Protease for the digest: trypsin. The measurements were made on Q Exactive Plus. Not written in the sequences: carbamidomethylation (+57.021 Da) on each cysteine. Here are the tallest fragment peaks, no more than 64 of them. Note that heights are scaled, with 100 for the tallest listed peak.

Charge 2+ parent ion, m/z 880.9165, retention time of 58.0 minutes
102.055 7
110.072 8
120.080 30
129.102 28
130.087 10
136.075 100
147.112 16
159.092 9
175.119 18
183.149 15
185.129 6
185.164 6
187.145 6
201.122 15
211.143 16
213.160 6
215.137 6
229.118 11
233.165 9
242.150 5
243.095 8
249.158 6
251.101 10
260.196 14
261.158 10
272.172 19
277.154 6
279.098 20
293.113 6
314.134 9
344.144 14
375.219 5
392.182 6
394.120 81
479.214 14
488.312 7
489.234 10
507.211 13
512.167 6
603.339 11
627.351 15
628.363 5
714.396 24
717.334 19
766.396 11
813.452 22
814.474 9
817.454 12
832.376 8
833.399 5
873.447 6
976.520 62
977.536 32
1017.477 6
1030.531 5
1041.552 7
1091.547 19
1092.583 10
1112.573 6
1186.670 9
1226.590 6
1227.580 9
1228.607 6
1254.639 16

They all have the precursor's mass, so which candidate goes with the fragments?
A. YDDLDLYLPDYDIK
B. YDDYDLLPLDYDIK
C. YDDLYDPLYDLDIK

Option C, YDDLYDPLYDLDIK. The number of matched b and y ions is 7 for A, 7 for B and 12 for C.

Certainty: 99%
Annotation: 136.075 = immonium Y, 394.120 = b3, 976.520 = y8, 129.102 = y1-H2O, 279.098 = b2, 1091.547 = y9, 147.112 = y1, 211.143 = PL internal, 1254.639 = y10, 201.122 = DL-CO internal, 183.149 = PL-CO internal, 260.196 = y2, 479.214 = a4, 344.144 = DDL internal, 507.211 = b4, 229.118 = DL internal, 603.339 = y5, 766.396 = y6, 251.101 = a2, 130.087 = y1-NH3, 489.234 = LYDP internal, 488.312 = y4, 249.158 = LY-CO internal, 277.154 = LY internal, 392.182 = DLY internal, 375.219 = y3